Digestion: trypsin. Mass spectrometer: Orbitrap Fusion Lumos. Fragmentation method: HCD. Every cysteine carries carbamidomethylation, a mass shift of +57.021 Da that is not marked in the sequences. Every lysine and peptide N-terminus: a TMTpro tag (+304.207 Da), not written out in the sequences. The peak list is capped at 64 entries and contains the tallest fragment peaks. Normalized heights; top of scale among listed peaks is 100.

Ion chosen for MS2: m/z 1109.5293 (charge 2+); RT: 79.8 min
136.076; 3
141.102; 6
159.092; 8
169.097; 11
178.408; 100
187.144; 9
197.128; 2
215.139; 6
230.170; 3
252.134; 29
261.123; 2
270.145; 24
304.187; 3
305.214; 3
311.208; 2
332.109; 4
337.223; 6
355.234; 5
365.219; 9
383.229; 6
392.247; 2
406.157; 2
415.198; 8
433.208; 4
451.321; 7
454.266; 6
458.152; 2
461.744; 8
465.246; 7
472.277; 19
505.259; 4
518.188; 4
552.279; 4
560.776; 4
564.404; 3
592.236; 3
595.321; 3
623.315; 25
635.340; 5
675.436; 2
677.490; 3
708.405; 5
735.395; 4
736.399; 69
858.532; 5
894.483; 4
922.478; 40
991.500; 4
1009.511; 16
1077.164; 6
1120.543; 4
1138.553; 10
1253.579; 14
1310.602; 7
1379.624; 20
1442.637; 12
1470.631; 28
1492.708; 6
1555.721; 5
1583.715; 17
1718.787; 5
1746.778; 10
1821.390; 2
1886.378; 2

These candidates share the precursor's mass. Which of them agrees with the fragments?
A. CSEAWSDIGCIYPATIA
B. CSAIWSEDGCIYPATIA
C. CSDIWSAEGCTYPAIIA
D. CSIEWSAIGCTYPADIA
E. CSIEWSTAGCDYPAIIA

Answer: B
The b and y ions that match come to 10 for A, 15 for B, 5 for C, 3 for D and 2 for E.

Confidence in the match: firm
Annotation: 736.399 (b4) | 922.478 (b5) | 252.134 (int. PAT-H2O) | 1470.631 (b10) | 623.315 (b3) | 270.145 (int. PAT) | 472.277 (y5) | 1583.715 (b11) | 1009.511 (b6) | 1253.579 (b8) | 1442.637 (a10) | 169.097 (int. PA) | 1746.778 (b12) | 1138.553 (b7) | 187.144 (int. TI-CO) | 159.092 (Imm-W) | 465.246 (b1) | 1310.602 (b9) | 141.102 (int. PA-CO) | 454.266 (y5-H2O) | 383.229 (int. PATI) | 215.139 (int. TI) | 708.405 (a4) | 1718.787 (a12) | 635.340 (y6) | 1555.721 (a11) | 518.188 (int. WSED) | 894.483 (a5) | 433.208 (int. YPAT) | 552.279 (b2) | 991.500 (b6-H2O) | 1120.543 (b7-H2O) | 332.109 (int. SED) | 595.321 (a3) | 304.187 (y3) | 136.076 (Imm-Y) | 305.214 (cleaved tag) | 261.123 (int. YP) | 197.128 (int. TI-H2O)